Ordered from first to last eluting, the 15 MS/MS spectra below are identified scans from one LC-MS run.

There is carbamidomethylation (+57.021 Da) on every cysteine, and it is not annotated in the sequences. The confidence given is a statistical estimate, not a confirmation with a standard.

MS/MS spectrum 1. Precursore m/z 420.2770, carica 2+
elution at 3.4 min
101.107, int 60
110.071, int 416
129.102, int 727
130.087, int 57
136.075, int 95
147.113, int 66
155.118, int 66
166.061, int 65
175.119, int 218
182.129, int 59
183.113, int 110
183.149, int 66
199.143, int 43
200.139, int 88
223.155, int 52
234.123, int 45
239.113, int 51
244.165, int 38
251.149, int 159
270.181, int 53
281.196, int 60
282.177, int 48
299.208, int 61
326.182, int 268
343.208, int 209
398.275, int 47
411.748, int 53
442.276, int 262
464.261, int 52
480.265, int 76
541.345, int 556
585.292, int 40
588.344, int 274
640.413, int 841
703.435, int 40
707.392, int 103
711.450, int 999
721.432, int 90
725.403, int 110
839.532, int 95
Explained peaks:
  175.119 y1+
  343.208 y3+
  442.276 y4+
  541.345 y5+
  640.413 y6+
  711.450 y7+
  200.139 b2+
  299.208 b3+
  398.275 b4+
  326.182 y3-NH3+
  182.129 b2-H2O+
  183.113 b2-NH3+
  281.196 b3-H2O+
  282.177 b3-NH3+
  101.107 a1+
  199.143 int VV
  270.181 int AVV
Assignment: KAVVVPAR 99%
Theoretical neutral mass: 838.5389 Da | Error: +0.7 ppm | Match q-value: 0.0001

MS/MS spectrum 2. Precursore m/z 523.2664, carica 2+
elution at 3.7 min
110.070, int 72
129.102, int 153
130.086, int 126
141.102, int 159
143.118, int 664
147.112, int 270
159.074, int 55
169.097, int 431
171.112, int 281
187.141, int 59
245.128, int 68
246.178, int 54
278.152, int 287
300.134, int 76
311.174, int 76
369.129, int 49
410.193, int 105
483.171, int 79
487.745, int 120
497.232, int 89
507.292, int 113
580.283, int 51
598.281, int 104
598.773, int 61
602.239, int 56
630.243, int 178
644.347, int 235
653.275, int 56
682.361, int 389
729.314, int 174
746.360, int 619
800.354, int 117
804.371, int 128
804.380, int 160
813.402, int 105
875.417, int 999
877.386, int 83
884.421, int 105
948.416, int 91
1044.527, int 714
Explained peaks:
  147.112 y1+
  246.178 y2+
  507.292 y4+
  644.347 y5+
  804.380 y6+
  875.417 y7+
  487.745 y8++
  171.112 b2+
  653.275 b6+
  800.354 b7+
  129.102 y1-H2O+
  130.086 y1-NH3+
  143.118 a2+
  110.070 imm(H)
Assignment: AVACHNFVK 99%
Theoretical neutral mass: 1044.5175 Da | Error: +0.7 ppm | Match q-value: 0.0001

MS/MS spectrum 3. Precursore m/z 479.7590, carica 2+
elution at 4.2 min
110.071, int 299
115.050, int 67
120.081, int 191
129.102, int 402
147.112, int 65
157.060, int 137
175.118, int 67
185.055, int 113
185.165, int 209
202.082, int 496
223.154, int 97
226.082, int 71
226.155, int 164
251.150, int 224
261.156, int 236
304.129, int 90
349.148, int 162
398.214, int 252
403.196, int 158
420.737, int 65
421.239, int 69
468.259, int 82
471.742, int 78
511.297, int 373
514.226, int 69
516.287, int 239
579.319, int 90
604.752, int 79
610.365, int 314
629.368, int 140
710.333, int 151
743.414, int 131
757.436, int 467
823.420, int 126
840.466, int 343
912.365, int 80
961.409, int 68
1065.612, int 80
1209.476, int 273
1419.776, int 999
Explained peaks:
  147.112 y1+
  261.156 y2+
  398.214 y3+
  511.297 y4+
  610.365 y5+
  757.436 y6+
  202.082 b2+
  349.148 b3+
  129.102 y1-H2O+
  185.055 b2-NH3+
  110.071 imm(H)
  120.081 imm(F)
Assignment: SNFVLHNK 99%
Theoretical neutral mass: 957.5032 Da | Error: +0.2 ppm | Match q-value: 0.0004
Probably mixed in: QDKPKPNLNNLR [z=3] - y1+ 175.118, y4+ 516.287, y5+ 629.368, y6+ 743.414, y7+ 840.466, y9+ 1065.612

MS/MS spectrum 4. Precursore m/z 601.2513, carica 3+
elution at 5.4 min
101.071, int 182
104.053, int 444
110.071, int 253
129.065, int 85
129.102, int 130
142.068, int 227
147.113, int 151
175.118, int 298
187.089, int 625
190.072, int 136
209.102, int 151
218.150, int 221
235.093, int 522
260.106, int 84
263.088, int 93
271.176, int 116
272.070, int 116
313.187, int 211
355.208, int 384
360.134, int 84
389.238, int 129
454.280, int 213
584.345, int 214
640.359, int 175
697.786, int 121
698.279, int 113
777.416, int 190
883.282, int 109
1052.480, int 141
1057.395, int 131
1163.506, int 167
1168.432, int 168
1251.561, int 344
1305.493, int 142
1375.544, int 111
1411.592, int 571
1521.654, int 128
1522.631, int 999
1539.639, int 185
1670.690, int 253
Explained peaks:
  147.113 y1+
  218.150 y2+
  355.208 y3+
  454.280 y4+
  640.359 y5+
  777.416 y6+
  1052.480 y8+
  1251.561 y10+
  1411.592 y11+
  1539.639 y12+
  1670.690 y13+
  263.088 b2+
  129.102 y1-H2O+
  1163.506 y9-NH3+
  697.786 y11-NH3++
  1521.654 y12-H2O+
  1522.631 y12-NH3+
  235.093 a2+
  209.102 int HA
  260.106 int MQ
  360.134 int QCA
  101.071 imm(Q)
  104.053 imm(M)
  110.071 imm(H)
Assignment: MMQCAQCDHWVHAK 99%
Theoretical neutral mass: 1800.7317 Da | Error: +0.2 ppm | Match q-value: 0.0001

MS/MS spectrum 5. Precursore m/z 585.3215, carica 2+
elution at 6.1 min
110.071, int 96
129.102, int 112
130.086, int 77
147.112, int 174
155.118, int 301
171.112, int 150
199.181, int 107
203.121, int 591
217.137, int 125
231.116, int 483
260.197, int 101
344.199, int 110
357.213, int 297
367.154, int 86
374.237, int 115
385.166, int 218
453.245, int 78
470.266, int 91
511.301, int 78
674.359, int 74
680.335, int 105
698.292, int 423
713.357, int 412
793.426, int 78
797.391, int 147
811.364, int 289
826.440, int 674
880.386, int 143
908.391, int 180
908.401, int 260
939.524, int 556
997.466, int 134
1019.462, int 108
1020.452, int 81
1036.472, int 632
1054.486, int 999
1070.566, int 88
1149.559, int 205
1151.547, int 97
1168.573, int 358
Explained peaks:
  147.112 y1+
  470.266 y4+
  713.357 y6+
  826.440 y7+
  939.524 y8+
  1070.566 y9+
  231.116 b2+
  344.199 b3+
  129.102 y1-H2O+
  130.086 y1-NH3+
  453.245 y4-NH3+
  203.121 a2+
  110.071 imm(H)
Assignment: VMIIENSHVK 99%
Theoretical neutral mass: 1168.6274 Da | Error: +0.9 ppm | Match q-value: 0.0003

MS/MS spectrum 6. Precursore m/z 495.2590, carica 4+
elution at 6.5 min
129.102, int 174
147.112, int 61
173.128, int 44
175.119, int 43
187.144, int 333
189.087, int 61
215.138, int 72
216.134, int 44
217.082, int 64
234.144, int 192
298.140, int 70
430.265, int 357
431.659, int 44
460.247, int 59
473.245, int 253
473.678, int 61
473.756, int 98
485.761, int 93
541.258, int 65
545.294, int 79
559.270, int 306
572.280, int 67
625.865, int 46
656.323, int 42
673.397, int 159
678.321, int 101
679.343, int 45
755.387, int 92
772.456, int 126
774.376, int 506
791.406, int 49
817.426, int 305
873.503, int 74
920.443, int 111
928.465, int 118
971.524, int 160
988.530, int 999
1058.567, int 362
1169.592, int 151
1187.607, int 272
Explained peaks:
  175.119 y1+
  460.247 y4+
  817.426 y8+
  473.245 y9++
  1058.567 y10+
  1187.607 y11+
  678.321 b7+
  791.406 b8+
  920.443 b9+
  928.465 y9-NH3+
  1169.592 y11-H2O+
Assignment: GPHSELGLELQGGSRPTSR 90%
Theoretical neutral mass: 1977.0028 Da | Error: +2.1 ppm | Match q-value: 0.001

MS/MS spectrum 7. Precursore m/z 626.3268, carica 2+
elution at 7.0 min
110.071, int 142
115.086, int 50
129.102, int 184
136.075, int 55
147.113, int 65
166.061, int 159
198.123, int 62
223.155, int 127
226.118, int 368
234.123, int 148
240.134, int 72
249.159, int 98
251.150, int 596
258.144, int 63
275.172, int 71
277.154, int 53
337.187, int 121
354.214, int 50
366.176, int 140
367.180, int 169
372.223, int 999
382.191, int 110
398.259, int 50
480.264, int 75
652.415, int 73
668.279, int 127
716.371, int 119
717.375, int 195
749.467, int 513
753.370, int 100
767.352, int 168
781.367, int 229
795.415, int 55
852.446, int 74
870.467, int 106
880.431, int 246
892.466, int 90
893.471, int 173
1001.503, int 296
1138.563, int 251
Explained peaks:
  147.113 y1+
  275.172 y2+
  372.223 y3+
  870.467 y8+
  1001.503 y9+
  1138.563 y10+
  251.150 b2+
  382.191 b3+
  668.279 b6+
  781.367 b7+
  880.431 b8+
  129.102 y1-H2O+
  258.144 y2-NH3+
  354.214 y3-H2O+
  852.446 y8-H2O+
  223.155 a2+
  753.370 a7+
  198.123 int PQ-CO
  226.118 int PQ
  110.071 imm(H)
Assignment: LHMDNGLVPQK 99%
Theoretical neutral mass: 1250.6441 Da | Error: -4.1 ppm | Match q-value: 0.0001

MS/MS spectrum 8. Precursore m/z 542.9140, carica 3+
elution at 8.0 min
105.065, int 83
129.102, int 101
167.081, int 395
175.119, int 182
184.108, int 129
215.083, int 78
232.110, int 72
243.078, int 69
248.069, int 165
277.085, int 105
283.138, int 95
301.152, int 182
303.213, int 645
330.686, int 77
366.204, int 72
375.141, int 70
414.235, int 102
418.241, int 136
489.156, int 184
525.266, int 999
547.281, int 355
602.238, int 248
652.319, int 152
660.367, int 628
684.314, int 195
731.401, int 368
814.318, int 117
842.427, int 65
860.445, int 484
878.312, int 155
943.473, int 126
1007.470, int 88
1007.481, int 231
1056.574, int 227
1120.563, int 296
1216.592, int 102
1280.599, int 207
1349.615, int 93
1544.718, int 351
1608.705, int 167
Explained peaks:
  175.119 y1+
  303.213 y2+
  418.241 y3+
  547.281 y4+
  660.367 y5+
  330.686 y5++
  731.401 y6+
  366.204 y6++
  860.445 y7+
  1007.481 y8+
  1120.563 y9+
  1280.599 y10+
  684.314 y11++
  842.427 y7-H2O+
  1216.592 y10-CH4SO+
  1349.615 y11-H2O+
  652.319 y11-CH4SO++
  243.078 b2-NH3+
  489.156 b4-H2O+
  602.238 b5-H2O+
  878.312 b7-H2O+
  232.110 a2+
  248.069 int SC
  277.085 int M(ox)E
Assignment: QMSCLM(ox)EALEDKR 99%
Theoretical neutral mass: 1625.7211 Da | Error: -0.6 ppm | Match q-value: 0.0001

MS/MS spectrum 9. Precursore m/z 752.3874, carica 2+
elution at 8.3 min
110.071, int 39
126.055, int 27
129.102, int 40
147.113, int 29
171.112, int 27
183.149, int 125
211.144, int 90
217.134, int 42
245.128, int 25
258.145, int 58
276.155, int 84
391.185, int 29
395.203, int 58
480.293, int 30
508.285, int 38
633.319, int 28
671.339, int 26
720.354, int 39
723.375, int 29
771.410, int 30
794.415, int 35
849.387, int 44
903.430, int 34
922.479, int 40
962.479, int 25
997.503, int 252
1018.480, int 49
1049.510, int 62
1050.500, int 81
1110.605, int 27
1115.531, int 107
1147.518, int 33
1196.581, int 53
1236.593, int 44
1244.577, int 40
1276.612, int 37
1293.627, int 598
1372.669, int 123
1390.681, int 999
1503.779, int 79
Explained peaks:
  147.113 y1+
  276.155 y2+
  391.185 y3+
  633.319 y5+
  720.354 y6+
  849.387 y7+
  962.479 y8+
  1049.510 y9+
  1196.581 y10+
  1293.627 y11+
  1390.681 y12+
  211.144 b2+
  129.102 y1-H2O+
  258.145 y2-H2O+
  1276.612 y11-NH3+
  1372.669 y12-H2O+
  183.149 a2+
  217.134 int PF-CO
  245.128 int PF
  671.339 int PPFSLE
Assignment: IPPFSLESNKDEK 99%
Theoretical neutral mass: 1502.7617 Da | Error: -0.9 ppm | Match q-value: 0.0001

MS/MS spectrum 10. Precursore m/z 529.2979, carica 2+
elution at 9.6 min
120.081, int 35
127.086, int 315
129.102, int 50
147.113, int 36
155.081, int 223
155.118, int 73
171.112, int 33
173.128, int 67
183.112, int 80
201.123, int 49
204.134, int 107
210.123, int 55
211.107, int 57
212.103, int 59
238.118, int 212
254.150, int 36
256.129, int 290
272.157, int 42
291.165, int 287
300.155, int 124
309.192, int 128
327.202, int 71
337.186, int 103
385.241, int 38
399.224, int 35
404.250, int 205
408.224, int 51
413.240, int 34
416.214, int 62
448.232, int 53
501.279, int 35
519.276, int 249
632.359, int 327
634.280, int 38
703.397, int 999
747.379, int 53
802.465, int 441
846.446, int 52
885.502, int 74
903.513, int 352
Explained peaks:
  147.113 y1+
  204.134 y2+
  291.165 y3+
  404.250 y4+
  519.276 y5+
  632.359 y6+
  703.397 y7+
  802.465 y8+
  903.513 y9+
  155.081 b2+
  256.129 b3+
  129.102 y1-H2O+
  885.502 y9-H2O+
  238.118 b3-H2O+
  337.186 b4-H2O+
  408.224 b5-H2O+
  127.086 a2+
  171.112 int VA
  173.128 int TV-CO
  183.112 int TV-H2O
  201.123 int TV
  300.155 int ALD
  385.241 int TVAL
  399.224 int VALD
  413.240 int ALDL
Assignment: GPTVALDLSGK 99%
Theoretical neutral mass: 1056.5815 Da | Error: -0.3 ppm | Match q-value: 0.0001

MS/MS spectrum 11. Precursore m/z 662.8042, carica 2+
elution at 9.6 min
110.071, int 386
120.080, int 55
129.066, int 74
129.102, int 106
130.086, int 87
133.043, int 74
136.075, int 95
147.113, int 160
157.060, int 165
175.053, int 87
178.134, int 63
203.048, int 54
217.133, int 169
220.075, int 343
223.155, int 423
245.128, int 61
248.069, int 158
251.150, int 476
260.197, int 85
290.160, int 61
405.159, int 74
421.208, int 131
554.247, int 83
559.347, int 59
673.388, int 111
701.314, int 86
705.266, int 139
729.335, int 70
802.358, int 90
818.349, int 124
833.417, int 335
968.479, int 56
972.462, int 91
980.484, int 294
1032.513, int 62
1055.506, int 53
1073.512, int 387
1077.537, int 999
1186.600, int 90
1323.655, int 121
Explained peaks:
  147.113 y1+
  260.197 y2+
  559.347 y5+
  673.388 y6+
  833.417 y7+
  980.484 y8+
  1077.537 y9+
  248.069 b2+
  129.102 y1-H2O+
  130.086 y1-NH3+
  133.043 a1+
  220.075 a2+
  217.133 int PF-CO
  245.128 int PF
  405.159 int PFC
  705.266 int PFCNGE
  120.080 imm(F)
Assignment: CSPFCNGEILK 99%
Theoretical neutral mass: 1323.5951 Da | Error: -1.0 ppm | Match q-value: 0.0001

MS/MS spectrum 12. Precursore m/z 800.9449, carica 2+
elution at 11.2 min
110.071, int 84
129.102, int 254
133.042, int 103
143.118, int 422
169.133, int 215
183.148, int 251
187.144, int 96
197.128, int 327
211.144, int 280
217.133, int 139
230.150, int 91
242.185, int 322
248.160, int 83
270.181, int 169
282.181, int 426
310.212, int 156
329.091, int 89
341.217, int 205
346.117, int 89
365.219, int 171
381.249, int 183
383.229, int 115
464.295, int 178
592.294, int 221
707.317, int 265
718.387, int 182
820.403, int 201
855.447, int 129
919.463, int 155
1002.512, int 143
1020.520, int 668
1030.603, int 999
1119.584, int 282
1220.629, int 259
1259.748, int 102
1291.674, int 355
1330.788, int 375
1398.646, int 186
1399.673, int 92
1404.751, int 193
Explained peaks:
  248.160 y2+
  592.294 y5+
  707.317 y6+
  820.403 y7+
  919.463 y8+
  1020.520 y9+
  1119.584 y10+
  1220.629 y11+
  1291.674 y12+
  1404.751 y13+
  197.128 b2+
  310.212 b3+
  381.249 b4+
  129.102 y1-H2O+
  230.150 y2-H2O+
  1002.512 y9-H2O+
  169.133 a2+
  183.148 int PL-CO
  211.144 int PL
  282.181 int PLA
  383.229 int PLAT
Assignment: VPLATVTVIDQSETK 99%
Theoretical neutral mass: 1599.8720 Da | Error: +2.1 ppm | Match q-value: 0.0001

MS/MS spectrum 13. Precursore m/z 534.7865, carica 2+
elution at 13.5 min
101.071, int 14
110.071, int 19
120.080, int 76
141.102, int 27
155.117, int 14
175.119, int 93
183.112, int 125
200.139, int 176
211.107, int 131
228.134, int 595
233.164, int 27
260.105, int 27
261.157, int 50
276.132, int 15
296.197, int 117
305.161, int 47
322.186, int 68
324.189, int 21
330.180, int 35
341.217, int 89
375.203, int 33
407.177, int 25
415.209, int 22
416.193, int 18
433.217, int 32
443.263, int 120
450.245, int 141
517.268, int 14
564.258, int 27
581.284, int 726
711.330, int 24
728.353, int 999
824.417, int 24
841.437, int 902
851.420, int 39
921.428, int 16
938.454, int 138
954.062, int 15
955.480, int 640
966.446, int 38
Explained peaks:
  175.119 y1+
  322.186 y2+
  450.245 y3+
  581.284 y4+
  728.353 y5+
  841.437 y6+
  955.480 y7+
  228.134 b2+
  341.217 b3+
  305.161 y2-NH3+
  433.217 y3-NH3+
  564.258 y4-NH3+
  711.330 y5-NH3+
  824.417 y6-NH3+
  938.454 y7-NH3+
  211.107 b2-NH3+
  324.189 b3-NH3+
  200.139 a2+
  233.164 int LF-CO
  260.105 int MQ
  261.157 int LF
  276.132 int QF
  375.203 int NLF
  407.177 int FMQ
  101.071 imm(Q)
  120.080 imm(F)
Assignment: INLFMQFR 99%
Theoretical neutral mass: 1067.5586 Da | Error: -0.2 ppm | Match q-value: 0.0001

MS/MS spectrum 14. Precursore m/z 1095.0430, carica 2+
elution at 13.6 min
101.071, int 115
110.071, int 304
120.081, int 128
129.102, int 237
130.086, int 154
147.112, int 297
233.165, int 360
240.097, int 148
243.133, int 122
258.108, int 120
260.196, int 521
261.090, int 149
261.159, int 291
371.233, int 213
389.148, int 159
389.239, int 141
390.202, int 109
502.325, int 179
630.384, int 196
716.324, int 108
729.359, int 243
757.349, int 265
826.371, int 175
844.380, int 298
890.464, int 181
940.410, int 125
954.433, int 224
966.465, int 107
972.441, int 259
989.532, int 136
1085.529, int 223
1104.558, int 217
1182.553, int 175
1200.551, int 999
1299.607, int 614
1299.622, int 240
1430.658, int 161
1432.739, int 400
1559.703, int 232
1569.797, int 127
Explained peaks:
  147.112 y1+
  260.196 y2+
  389.239 y3+
  502.325 y4+
  630.384 y5+
  890.464 y7+
  989.532 y8+
  1104.558 y9+
  1432.739 y12+
  1569.797 y13+
  261.159 b2+
  390.202 b3+
  757.349 b6+
  844.380 b7+
  972.441 b8+
  1085.529 b9+
  1200.551 b10+
  1299.622 b11+
  1430.658 b12+
  1559.703 b13+
  129.102 y1-H2O+
  130.086 y1-NH3+
  371.233 y3-H2O+
  826.371 b7-H2O+
  954.433 b8-H2O+
  233.165 a2+
  729.359 a6+
  240.097 int EQ-H2O
  243.133 int LE
  258.108 int EQ
  261.090 int ME
  389.148 int MEQ
  101.071 imm(Q)
  110.071 imm(H)
  120.081 imm(F)
Assignment: LFETEHSQLDVMEQLELK 99%
Theoretical neutral mass: 2188.0722 Da | Error: -0.3 ppm | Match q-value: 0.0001

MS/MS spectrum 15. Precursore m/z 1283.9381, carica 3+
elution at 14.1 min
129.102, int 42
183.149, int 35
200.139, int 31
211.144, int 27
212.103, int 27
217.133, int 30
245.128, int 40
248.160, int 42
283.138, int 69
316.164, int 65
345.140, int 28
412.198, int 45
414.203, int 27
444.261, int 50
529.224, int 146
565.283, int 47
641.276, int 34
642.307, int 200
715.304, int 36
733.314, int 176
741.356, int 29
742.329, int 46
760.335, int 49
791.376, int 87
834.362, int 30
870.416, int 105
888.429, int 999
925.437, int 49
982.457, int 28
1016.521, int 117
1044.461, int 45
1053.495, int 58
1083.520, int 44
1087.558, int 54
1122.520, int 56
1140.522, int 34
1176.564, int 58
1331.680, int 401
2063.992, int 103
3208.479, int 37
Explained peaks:
  248.160 y2+
  565.283 y5+
  791.376 y7+
  888.429 y8+
  1016.521 y9+
  1087.558 y10+
  1331.680 y12+
  2063.992 y20+
  3208.479 y31+
  211.144 b2+
  642.307 b7+
  925.437 b9+
  982.457 b10+
  1053.495 b11+
  1140.522 b12+
  129.102 y1-H2O+
  870.416 y8-H2O+
  1122.520 b12-H2O+
  183.149 a2+
  200.139 int AK
  212.103 int PGG
  217.133 int PF-CO
  245.128 int PF
  283.138 int PGGA
  316.164 int PFA
  345.140 int TGAD
  412.198 int PWGA
  444.261 int PFAK
  529.224 int PSTGAD
  641.276 int PPESTE
Assignment: LPSTGADPWGASLETSDTPGGASTFDPFAKPPESTETK 90%
Theoretical neutral mass: 3848.7905 Da | Error: +0.5 ppm | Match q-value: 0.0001

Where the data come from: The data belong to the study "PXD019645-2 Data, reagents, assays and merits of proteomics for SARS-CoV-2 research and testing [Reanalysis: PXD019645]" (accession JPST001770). The proteins underwent trypsin digestion. Acquisition instrument: Orbitrap Fusion Lumos.